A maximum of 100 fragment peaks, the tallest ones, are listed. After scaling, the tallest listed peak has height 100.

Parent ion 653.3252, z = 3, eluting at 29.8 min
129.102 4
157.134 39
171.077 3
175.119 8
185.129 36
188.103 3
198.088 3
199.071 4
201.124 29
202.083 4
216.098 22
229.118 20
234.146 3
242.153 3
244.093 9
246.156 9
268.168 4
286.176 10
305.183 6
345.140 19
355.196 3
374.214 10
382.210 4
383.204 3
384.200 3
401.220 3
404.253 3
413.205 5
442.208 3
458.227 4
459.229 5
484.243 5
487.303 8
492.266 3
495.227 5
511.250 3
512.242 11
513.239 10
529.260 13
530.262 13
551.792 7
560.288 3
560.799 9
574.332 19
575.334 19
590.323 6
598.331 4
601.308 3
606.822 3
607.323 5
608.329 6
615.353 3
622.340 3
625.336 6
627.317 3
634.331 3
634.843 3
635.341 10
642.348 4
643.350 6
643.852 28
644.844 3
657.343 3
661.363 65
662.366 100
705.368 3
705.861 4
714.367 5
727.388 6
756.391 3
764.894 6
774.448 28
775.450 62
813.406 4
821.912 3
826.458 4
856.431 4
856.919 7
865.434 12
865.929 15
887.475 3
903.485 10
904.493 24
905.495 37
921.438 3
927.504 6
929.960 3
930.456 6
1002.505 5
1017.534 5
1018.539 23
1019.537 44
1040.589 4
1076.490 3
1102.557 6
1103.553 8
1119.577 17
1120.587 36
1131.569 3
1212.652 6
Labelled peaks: 234.146 (y2), 305.183 (y3), 404.253 (y4), 590.323 (y5), 727.388 (y6), 826.458 (y7), 927.504 (y8), 1040.589 (y9), 1212.652 (y11), 606.822 (y11++), 657.343 (y12++), 714.367 (y13++), 764.894 (y14++), 821.912 (y15++), 865.434 (y16++), 929.960 (y17++), 229.118 (b2), 129.102 (y1-H2O), 355.196 (y6-H2O++), 705.368 (y13-H2O++), 705.861 (y13-NH3++), 756.391 (y14-NH3++), 813.406 (y15-NH3++), 856.431 (y16-H2O++), 856.919 (y16-NH3++), 921.438 (y17-NH3++), 513.239 (b5-H2O), 201.124 (a2), 865.929 (y16++ isotope), 930.456 (y17++ isotope)
Matches:
- VESNTNTGDLTVHWVASK (prob. 0.99)
Share of listed intensity explained: 18%
Cleavages seen: 15 of 17
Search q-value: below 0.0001
Measured neutral mass: 1956.954 Da
Order taken from the database: G8-D9, S17-K18
Apparently also in the isolation window: ALTNEISSLQAR [z=2] - 175.119 (y1), 185.129 (b2), 246.156 (y2), 286.176 (b3), 374.214 (y3), 487.303 (y4), 529.260 (b5), 574.332 (y5), 642.348 (b6), 661.363 (y6), 774.448 (y7), 903.485 (y8), 1017.534 (y9)

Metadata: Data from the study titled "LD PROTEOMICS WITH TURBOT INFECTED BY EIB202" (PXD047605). This one is from Scophthalmus maximus. Proteolysis: trypsin. How were the spectra acquired? On Q Exactive HF, using HCD.